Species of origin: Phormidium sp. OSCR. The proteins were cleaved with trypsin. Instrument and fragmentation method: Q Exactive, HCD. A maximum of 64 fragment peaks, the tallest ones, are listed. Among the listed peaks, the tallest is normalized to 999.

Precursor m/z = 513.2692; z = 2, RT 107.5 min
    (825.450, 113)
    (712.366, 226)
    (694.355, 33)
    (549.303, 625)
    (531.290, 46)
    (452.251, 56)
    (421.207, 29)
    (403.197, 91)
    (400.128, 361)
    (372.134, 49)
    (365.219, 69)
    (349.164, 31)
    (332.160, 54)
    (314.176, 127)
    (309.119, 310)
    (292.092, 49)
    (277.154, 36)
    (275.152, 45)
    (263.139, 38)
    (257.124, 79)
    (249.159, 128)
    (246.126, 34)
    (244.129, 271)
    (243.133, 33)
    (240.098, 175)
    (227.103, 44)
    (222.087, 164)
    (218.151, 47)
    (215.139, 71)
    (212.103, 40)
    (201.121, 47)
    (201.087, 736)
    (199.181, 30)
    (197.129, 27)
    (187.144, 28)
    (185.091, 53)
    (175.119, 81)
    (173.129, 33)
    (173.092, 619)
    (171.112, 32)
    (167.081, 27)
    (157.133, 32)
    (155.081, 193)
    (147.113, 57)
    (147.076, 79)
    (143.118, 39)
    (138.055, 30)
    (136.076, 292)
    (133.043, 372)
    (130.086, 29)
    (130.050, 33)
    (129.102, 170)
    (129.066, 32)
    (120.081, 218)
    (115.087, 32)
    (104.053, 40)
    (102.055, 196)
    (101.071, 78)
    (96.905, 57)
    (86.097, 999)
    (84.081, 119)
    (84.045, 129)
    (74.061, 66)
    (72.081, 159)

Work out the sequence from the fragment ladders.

The precursor is at m/z 513.2692, its charge is 2+, and its neutral mass is 1024.524 Da.

From a start of water plus a proton (19.018), the y ions read from the C-terminal end:
y1 147.113: +128.095 = K
y2 218.151: +71.038 = A
y3 365.219: +147.068 = F
y4 452.251: +87.032 = S
y5 549.303: +97.052 = P
y6 712.366: +163.063 = Y
y7 825.450: +113.084 = L/I
From the last y ion to the intact peptide (MH+): 200.08 = tentatively A + E, order unknown

Combined: <200.08>LYPSFAK. These steps give only the mass of each gap. L stands for leucine or isoleucine, which have the same mass.

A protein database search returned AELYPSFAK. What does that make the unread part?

200.08 Da is AE, whose residues add up to 200.080.
Calculated mass 1024.523 Da; observed 1024.524 Da.

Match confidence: 0.99
Annotation:
E-H2O immonium	84.045
K-NH3 immonium	84.081
L/I immonium	86.097
E immonium	102.055
F immonium	120.081
y_1-H2O	129.102
y_1-NH3	130.086
Y immonium	136.076
y_1	147.113
internal PS-H2O	167.081
a_2	173.092
internal PS	185.091
b_2	201.087
y_2-NH3	201.121
internal EL-CO	215.139
y_2	218.151
internal EL	243.133
internal LY-CO	249.159
y_5++	275.152
internal LY	277.154
internal PSF	332.160
y_3	365.219
internal PSFA	403.197
y_4	452.251
y_5-H2O	531.290
y_5	549.303
y_6-H2O	694.355
y_6	712.366
y_7	825.450